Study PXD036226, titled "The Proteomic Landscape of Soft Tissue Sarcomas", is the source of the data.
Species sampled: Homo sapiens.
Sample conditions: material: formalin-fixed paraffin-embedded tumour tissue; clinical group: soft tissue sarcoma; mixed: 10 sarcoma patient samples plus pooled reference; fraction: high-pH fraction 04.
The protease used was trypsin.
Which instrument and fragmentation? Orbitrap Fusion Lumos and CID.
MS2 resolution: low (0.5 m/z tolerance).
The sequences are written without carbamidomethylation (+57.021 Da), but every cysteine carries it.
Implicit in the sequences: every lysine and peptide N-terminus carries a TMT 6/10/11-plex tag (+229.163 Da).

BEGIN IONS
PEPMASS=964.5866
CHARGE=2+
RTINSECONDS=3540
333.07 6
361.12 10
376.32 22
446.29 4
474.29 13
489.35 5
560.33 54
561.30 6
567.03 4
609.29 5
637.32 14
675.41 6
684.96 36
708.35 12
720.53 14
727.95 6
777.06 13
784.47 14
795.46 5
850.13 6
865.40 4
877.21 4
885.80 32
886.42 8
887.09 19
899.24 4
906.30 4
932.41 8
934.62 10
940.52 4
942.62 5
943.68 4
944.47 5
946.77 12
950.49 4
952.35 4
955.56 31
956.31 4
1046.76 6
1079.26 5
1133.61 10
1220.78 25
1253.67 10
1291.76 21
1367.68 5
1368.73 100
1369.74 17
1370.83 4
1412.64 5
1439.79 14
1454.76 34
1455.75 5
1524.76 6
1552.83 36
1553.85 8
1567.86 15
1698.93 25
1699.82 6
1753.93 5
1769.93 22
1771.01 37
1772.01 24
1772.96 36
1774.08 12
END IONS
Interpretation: unidentified